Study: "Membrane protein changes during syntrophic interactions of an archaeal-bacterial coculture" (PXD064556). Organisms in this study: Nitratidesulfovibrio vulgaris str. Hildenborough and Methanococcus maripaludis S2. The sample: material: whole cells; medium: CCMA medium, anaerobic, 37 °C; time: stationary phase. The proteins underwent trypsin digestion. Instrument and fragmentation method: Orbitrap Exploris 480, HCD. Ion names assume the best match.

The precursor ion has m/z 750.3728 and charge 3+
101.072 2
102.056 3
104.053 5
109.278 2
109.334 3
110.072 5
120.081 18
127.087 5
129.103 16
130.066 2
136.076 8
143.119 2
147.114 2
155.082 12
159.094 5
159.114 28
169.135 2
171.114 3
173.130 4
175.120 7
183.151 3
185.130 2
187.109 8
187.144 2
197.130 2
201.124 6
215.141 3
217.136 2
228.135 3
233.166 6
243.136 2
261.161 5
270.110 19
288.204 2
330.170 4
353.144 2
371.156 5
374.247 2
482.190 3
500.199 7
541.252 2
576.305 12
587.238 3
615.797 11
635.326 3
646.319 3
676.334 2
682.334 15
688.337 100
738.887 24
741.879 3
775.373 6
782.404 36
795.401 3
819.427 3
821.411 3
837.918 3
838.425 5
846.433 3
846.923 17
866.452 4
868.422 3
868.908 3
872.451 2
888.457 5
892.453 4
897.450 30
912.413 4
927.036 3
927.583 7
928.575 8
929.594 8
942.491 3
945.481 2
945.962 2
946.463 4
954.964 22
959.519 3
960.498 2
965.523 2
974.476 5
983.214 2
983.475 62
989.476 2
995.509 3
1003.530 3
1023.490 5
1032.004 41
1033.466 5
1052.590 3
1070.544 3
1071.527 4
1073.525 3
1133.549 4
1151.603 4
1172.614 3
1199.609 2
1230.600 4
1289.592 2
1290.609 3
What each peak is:
y1 +R: 175.120
y9: 1151.603
y9++: 576.305
y12++ +PLD: 738.887
y13++ +S: 782.404
y14++ +E: 846.923
y15++ +T: 897.450
y16++ +D: 954.964
y18++ +PG: 1032.004
y18+++: 688.337
b2 +SV: 187.109
b10: 983.475
y5-NH3: 635.326
y6-NH3: 821.411
y7-NH3: 892.453
y14-H2O++: 837.918
y16-H2O++: 945.962
y17-H2O++: 974.476
y18-NH3++: 1023.490
a2: 159.114
int(PG-CO): 127.087
int(PG): 155.082
int(VP-CO): 169.135
int(LA): 185.130
int(VP): 197.130
int(EL-CO): 215.141
int(EL): 243.136
int(PGD): 270.110
int(PGDT): 371.156
int(PGDTE): 500.199
int(PGDTES): 587.238
E immonium: 102.056
F immonium: 120.081
W immonium: 159.094
y14-H2O++ isotope: 838.425
y16-H2O++ isotope: 946.463
Top candidate: SVPGDTESPLDELAWSFSRR [99%]
Modifications: none; Theoretical neutral mass: 2248.0760 Da; Cleavages seen: 9 of 19; Protein: Sensory box protein (DVU_2590, Q728L3); Residues: 225-244; Organism: Nitratidesulfovibrio vulgaris; Measured neutral mass: 2248.097 Da